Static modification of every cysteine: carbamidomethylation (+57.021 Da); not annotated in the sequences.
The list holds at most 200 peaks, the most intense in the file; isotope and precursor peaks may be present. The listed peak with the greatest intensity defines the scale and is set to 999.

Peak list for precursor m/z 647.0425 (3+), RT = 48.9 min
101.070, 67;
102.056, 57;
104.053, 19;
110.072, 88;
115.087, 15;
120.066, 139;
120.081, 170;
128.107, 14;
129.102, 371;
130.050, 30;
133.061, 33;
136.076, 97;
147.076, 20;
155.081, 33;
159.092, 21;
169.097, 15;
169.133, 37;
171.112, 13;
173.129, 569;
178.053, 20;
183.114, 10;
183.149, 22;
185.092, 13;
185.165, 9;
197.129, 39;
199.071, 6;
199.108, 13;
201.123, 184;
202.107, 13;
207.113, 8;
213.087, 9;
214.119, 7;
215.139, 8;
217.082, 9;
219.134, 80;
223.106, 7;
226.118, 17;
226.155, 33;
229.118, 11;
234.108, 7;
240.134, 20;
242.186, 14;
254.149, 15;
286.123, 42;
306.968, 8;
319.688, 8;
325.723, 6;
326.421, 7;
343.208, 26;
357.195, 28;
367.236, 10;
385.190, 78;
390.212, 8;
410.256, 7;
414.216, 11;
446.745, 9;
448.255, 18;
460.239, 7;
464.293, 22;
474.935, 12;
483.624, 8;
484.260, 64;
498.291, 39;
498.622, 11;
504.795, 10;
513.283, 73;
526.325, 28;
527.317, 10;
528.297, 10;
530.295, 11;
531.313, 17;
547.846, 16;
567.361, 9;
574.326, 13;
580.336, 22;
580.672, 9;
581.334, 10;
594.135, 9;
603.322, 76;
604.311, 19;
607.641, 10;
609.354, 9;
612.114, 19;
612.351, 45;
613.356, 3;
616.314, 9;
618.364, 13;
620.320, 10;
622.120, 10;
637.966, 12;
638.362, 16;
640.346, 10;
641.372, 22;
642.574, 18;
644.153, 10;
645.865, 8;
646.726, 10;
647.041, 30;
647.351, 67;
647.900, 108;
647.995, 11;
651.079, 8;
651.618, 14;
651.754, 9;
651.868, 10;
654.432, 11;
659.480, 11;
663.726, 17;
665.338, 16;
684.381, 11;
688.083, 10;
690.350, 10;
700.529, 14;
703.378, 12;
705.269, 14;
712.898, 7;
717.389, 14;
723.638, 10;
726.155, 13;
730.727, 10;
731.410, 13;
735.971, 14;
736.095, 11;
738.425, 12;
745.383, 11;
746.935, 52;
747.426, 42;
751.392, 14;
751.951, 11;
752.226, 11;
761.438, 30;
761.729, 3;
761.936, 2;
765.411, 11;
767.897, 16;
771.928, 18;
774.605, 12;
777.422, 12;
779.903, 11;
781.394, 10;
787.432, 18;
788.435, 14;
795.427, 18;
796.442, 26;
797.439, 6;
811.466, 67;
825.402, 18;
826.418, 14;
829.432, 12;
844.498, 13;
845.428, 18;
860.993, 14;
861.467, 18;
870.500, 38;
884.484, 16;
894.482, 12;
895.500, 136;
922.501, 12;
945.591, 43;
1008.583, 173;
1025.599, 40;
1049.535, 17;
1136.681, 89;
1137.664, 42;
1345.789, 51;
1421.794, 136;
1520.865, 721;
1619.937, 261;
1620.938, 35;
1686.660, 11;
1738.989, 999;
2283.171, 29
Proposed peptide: TVPVGRVETGVLKPGMVVT (85%)
Precursor mass error: +4.4 ppm; Protein's organism: Mus musculus; Observed mass: 1938.106 Da
Peak annotations:
  1738.989 y17
  173.129 a2
  201.123 b2
  120.066 y1
  219.134 y2
  385.190 internal-PGMV
  603.322 y6
  811.466 b16²⁺
  484.260 internal-PGMVV
  102.056 y1-H2O
  286.123 internal-PGM
  647.041 parent³⁺
  580.336 y17³⁺
  104.053 imm. M
  771.928 y15²⁺
  638.362 internal-PVGRVE
  254.149 internal-PVG
  860.993 b17²⁺
  731.410 y7
  844.498 y8
  922.501 b9-NH3
  414.216 internal-KPGM
  183.114 b2-H2O
  580.672 y17³⁺+i
  613.356 y18³⁺

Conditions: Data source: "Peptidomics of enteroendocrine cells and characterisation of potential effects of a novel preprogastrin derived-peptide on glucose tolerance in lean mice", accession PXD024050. Sample: Mus musculus. Protease digestion: not performed. Data were collected on Q Exactive.